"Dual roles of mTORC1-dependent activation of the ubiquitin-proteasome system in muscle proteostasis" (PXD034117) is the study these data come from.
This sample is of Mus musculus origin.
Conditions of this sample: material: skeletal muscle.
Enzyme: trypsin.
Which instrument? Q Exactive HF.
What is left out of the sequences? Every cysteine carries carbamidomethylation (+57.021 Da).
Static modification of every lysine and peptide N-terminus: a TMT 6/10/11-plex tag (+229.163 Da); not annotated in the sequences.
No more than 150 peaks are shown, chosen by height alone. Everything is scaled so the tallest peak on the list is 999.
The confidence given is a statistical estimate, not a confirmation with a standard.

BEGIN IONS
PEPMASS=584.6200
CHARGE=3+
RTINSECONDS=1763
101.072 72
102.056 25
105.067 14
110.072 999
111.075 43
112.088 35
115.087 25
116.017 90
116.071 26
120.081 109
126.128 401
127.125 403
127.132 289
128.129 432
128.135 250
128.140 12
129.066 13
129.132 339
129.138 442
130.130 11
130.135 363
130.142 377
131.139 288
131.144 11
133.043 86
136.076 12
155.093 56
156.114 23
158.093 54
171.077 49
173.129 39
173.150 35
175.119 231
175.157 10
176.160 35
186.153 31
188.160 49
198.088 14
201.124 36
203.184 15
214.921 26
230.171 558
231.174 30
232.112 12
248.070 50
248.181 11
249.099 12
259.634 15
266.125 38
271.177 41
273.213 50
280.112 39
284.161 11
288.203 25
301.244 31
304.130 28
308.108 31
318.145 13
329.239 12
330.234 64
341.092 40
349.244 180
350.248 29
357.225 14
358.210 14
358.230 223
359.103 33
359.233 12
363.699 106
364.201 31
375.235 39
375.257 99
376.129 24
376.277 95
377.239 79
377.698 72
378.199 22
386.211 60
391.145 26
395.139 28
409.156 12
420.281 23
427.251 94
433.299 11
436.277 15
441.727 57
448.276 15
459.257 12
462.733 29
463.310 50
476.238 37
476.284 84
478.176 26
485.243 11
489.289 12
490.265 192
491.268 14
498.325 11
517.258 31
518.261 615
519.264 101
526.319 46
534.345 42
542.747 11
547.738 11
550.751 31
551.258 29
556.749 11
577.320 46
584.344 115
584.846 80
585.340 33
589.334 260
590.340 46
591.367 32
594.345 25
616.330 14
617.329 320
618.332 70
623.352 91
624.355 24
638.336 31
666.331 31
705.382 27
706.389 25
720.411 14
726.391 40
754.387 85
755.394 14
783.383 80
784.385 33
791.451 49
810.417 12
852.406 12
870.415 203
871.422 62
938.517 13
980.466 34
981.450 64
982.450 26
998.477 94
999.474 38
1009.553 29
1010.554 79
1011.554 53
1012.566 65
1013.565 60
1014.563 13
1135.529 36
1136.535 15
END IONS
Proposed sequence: QCVHQSCFTSLR
Probability: 0.90
Modified residues: only the fixed ones; Elemental formula: C70[13C]4H119N22[15N]O22S2; Calculated monoisotopic mass: 1750.8446 Da; Source protein: Microfibrillar-associated protein 5 (Mfap5, Q9QZJ6); Protein's organism: Mus musculus
Annotated peaks: 101.072 is Imm-Q; 110.072 is Imm-H; 111.075 is Imm-H iso1; 112.088 is Imm-R-NH3; 120.081 is Imm-F; 126.128 is reporter; 127.125 is reporter; 127.132 is reporter; 128.129 is reporter; 128.135 is reporter; 128.140 is reporter; 129.132 is reporter; 129.138 is reporter; 130.130 is reporter; 130.135 is reporter; 130.142 is reporter; 131.139 is reporter; 131.144 is reporter; 133.043 is Imm-C(cam); 158.093 is y1-NH3; 173.129 is internal SL-CO; 175.119 is y1; 201.124 is internal SL; 230.171 is whole tag; 231.174 is whole tag iso1; 248.070 is internal SC; 266.125 is internal HQ; 271.177 is y2-NH3; 280.112 is internal CF-CO; 288.203 is y2; 308.108 is internal CF; 330.234 is a1; 357.225 is y3-H2O; 358.210 is y3-NH3; 358.230 is b1; 359.233 is b1 iso1; 375.235 is y3; 376.129 is internal QSC; 377.698 is b4^2; 378.199 is b4^2 iso1; 391.145 is internal CFT-H2O; 395.139 is internal SCF; 409.156 is internal CFT; 441.727 is b5^2; 459.257 is y4-NH3; 476.238 is b6-H2O^2; 476.284 is y4; 485.243 is b6^2; 490.265 is a2; 491.268 is a2 iso1; 518.261 is b2; 519.264 is b2 iso1; 556.749 is b7-NH3^2; 589.334 is a3; 590.340 is a3 iso1; 617.329 is b3; 618.332 is b3 iso1; 623.352 is y5; 624.355 is y5 iso1; 726.391 is a4; 754.387 is b4; 755.394 is b4 iso1; 783.383 is y6; 784.385 is y6 iso1; 852.406 is y7-H2O; 870.415 is y7; 871.422 is y7 iso1; 980.466 is y8-H2O; 981.450 is y8-NH3; 982.450 is y8-NH3 iso1; 998.477 is y8; 999.474 is y8 iso1; 1135.529 is y9; 1136.535 is y9 iso1